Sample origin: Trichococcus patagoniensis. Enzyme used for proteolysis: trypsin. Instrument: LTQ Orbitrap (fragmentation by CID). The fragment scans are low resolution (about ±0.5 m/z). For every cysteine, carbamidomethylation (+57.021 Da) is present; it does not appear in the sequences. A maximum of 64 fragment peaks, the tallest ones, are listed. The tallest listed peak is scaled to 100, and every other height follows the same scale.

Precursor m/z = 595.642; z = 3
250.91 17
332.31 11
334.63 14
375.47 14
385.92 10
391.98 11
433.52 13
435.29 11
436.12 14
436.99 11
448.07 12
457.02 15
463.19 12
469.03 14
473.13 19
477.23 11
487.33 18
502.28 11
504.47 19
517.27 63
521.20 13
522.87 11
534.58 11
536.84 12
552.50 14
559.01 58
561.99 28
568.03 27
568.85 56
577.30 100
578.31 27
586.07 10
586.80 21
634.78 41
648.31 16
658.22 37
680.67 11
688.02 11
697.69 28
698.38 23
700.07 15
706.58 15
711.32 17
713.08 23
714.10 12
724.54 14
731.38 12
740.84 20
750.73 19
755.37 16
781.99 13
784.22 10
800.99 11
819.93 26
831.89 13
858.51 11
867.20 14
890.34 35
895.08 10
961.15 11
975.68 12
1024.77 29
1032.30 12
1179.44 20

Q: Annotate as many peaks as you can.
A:
* 517.27 = y(5)
* 559.01 = y(10)(2+)
* 568.85 = b(10)(2+)
* 634.78 = b(11)(2+)
* 890.34 = y(8)
* 819.93 = b(15)(2+)
* 648.31 = y(6)
* 724.54 = y(13)(2+)
* 448.07 = b(8)(2+)
* 502.28 = y(9)(2+)

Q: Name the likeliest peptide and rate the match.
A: AEHTDDIIELMGTVLK
Assignment confidence: confident

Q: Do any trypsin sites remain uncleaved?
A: No, none.

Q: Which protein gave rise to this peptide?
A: DhaL domain-containing protein (C8U37_12628, A0A2T5IAE7), residues 148 to 163.

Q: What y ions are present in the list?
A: y5, y6, y8, y9, y10 and y13.

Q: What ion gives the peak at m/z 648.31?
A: You are looking at y(6) at m/z 648.31, which corresponds to the last 6 residues (MGTVLK), charge 1+.